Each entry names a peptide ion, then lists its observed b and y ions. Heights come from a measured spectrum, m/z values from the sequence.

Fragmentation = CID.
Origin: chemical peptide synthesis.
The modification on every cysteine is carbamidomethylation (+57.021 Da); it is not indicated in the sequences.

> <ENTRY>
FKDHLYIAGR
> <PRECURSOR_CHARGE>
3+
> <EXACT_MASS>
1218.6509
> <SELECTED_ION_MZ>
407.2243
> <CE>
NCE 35
175.1190, 100 = y(1) | 208.6344, 40 = y(4)^2 | 232.1404, 100 = y(2) | 264.6319, 60 = b(4)^2 | 276.1707, 150 = b(2) | 290.1661, 60 = y(5)^2 | 303.1775, 679 = y(3) | 321.1739, 579 = b(5)^2 | 346.7081, 170 = y(6)^2 | 391.1976, 60 = b(3)
415.2376, 80 = y(7)^2 | 416.2616, 999 = y(4) | 459.2476, 509 = b(7)^2 | 472.7511, 609 = y(8)^2 | 494.7662, 170 = b(8)^2 | 523.2769, 60 = b(9)^2 | 528.2565, 410 = b(4) | 536.7985, 280 = y(9)^2 | 579.3250, 779 = y(5) | 641.3406, 160 = b(5)
692.4090, 90 = y(6) | 804.4039, 80 = b(6)

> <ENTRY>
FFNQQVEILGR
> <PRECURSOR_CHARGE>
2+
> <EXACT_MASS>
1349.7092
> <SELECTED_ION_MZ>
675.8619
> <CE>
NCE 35
232.1404, 400 = y(2) | 295.1441, 200 = b(2) | 345.2245, 599 = y(3) | 409.1870, 140 = b(3) | 458.3085, 539 = y(4) | 471.7720, 20 = y(8)^2 | 528.7935, 549 = y(9)^2 | 537.2456, 190 = b(4) | 587.3511, 999 = y(5) | 602.3276, 160 = y(10)^2
665.3042, 280 = b(5) | 686.4196, 889 = y(6) | 764.3726, 260 = b(6) | 814.4781, 719 = y(7) | 893.4152, 160 = b(7) | 942.5367, 390 = y(8) | 1006.4993, 260 = b(8) | 1056.5796, 669 = y(9) | 1119.5834, 330 = b(9) | 1176.6047, 40 = b(10)
1203.6481, 10 = y(10)

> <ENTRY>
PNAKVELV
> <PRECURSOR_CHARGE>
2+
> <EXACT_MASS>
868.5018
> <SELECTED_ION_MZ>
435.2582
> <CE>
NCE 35
206.1212, 20 = b(4)^2 | 212.1030, 200 = b(2) | 231.1703, 150 = y(2) | 283.1401, 80 = b(3) | 294.1918, 10 = y(5)^2 | 320.1767, 20 = b(6)^2 | 360.2129, 20 = y(3) | 376.7187, 999 = b(7)^2 | 411.2350, 90 = b(4) | 459.2813, 20 = y(4)
510.3035, 70 = b(5) | 587.3763, 90 = y(5) | 639.3461, 190 = b(6) | 658.4134, 360 = y(6) | 752.4301, 370 = b(7) | 772.4564, 230 = y(7)

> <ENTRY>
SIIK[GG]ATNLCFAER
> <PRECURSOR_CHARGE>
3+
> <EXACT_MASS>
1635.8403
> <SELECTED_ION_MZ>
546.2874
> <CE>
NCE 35
201.1234, 50 = b(2) | 314.2074, 30 = b(3) | 341.6525, 10 = y(5)^2 | 375.1987, 20 = y(3) | 398.1945, 30 = y(6)^2 | 455.2160, 30 = y(7)^2 | 478.2822, 20 = b(8)^2 | 505.7398, 50 = y(8)^2 | 522.2671, 50 = y(4) | 556.3453, 20 = b(4)
627.3824, 20 = b(5) | 662.3273, 200 = y(10)^2 | 682.2977, 50 = y(5) | 718.8694, 999 = y(11)^2 | 728.4301, 10 = b(6) | 795.3818, 10 = y(6) | 842.4730, 10 = b(7)

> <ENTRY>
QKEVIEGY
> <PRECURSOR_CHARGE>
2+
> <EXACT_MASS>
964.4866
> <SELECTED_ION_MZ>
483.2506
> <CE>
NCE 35
182.0812, 819 = y(1) | 239.1026, 999 = y(2) | 243.1396, 260 = b(4)^2 | 257.1608, 20 = b(2) | 299.6816, 70 = b(5)^2 | 364.2029, 40 = b(6)^2 | 368.1452, 559 = y(3) | 386.2034, 70 = b(3) | 392.7136, 200 = b(7)^2 | 419.2213, 10 = y(7)^2
580.2977, 250 = y(5) | 598.3559, 480 = b(5) | 709.3403, 350 = y(6) | 727.3985, 569 = b(6) | 784.4199, 400 = b(7) | 837.4352, 30 = y(7)

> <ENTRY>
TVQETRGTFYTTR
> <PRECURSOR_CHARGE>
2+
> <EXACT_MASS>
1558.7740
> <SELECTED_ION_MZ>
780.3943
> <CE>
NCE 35
276.1666, 32 = y(2) | 377.2143, 32 = y(3) | 501.2618, 64 = y(8)^2 | 540.2776, 129 = y(4) | 551.7856, 999 = y(9)^2 | 616.3069, 97 = y(10)^2 | 642.8146, 129 = b(11)^2 | 680.3362, 97 = y(11)^2 | 687.3461, 161 = y(5) | 715.3734, 258 = b(6)
729.8704, 64 = y(12)^2 | 772.3948, 129 = b(7) | 788.3937, 64 = y(6) | 845.4152, 677 = y(7) | 873.4424, 97 = b(8) | 1020.5109, 129 = b(9) | 1183.5742, 226 = b(10) | 1284.6219, 129 = b(11) | 1385.6696, 161 = b(12)

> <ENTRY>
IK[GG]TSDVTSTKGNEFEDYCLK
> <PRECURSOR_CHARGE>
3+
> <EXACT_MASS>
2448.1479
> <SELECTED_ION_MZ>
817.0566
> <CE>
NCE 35
260.1969, 10 = y(2) | 356.2292, 200 = b(2) | 414.1838, 20 = y(6)^2 | 420.2275, 60 = y(3) | 430.2296, 20 = b(7)^2 | 457.2769, 90 = b(3) | 473.7456, 10 = b(8)^2 | 487.7180, 10 = y(7)^2 | 544.3090, 20 = b(4) | 552.2393, 20 = y(8)^2
583.2908, 340 = y(4) | 588.3170, 30 = b(10)^2 | 609.2608, 10 = y(9)^2 | 616.8277, 30 = b(11)^2 | 637.7715, 50 = y(10)^2 | 659.3359, 110 = b(5) | 673.8492, 70 = b(12)^2 | 698.3178, 110 = y(5) | 701.8190, 80 = y(11)^2 | 738.3704, 90 = b(13)^2
752.3428, 60 = y(12)^2 | 758.4043, 90 = b(6) | 795.8589, 110 = y(13)^2 | 827.3604, 60 = y(6) | 846.3827, 130 = y(14)^2 | 859.4520, 80 = b(7) | 876.4260, 60 = b(15)^2 | 895.9169, 210 = y(15)^2 | 933.9395, 270 = b(16)^2 | 946.4840, 30 = b(8)
953.4304, 120 = y(16)^2 | 974.4288, 170 = y(7) | 996.9464, 420 = y(17)^2 | 1015.4711, 40 = b(17)^2 | 1047.5317, 999 = b(9) | 1095.4865, 60 = b(18)^2 | 1103.4714, 60 = y(8) | 1152.0284, 70 = b(19)^2 | 1168.5392, 100 = y(19)^2 | 1175.6266, 30 = b(10)
1217.5143, 50 = y(9) | 1274.5358, 240 = y(10) | 1402.6307, 30 = y(11) | 1590.7104, 10 = y(13)

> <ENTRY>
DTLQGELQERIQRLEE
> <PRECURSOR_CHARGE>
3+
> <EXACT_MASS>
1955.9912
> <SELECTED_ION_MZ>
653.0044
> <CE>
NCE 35
217.0819, 30 = b(2) | 330.1660, 40 = b(3) | 458.2245, 60 = b(4) | 472.2696, 50 = y(7)^2 | 515.2460, 20 = b(5) | 536.7909, 80 = y(8)^2 | 546.2882, 20 = y(4) | 585.7911, 40 = b(10)^2 | 600.8202, 70 = y(9)^2 | 644.2886, 20 = b(6)
657.3622, 60 = y(10)^2 | 674.3468, 30 = y(5) | 706.3624, 20 = b(12)^2 | 721.8835, 80 = y(11)^2 | 750.3943, 899 = y(12)^2 | 757.3727, 30 = b(7) | 784.4130, 20 = b(13)^2 | 787.4308, 30 = y(6) | 814.4235, 999 = y(13)^2 | 840.9550, 60 = b(14)^2
870.9656, 420 = y(14)^2 | 885.4312, 10 = b(8) | 905.4763, 170 = b(15)^2

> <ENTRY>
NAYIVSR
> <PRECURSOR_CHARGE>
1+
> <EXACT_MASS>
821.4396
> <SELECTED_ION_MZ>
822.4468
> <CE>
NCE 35
262.1510, 40 = y(2) | 349.1506, 999 = b(3) | 361.2194, 50 = y(3) | 462.2347, 430 = b(4) | 474.3035, 50 = y(4) | 561.3031, 180 = b(5) | 637.3668, 70 = y(5) | 648.3351, 40 = b(6) | 708.4039, 90 = y(6)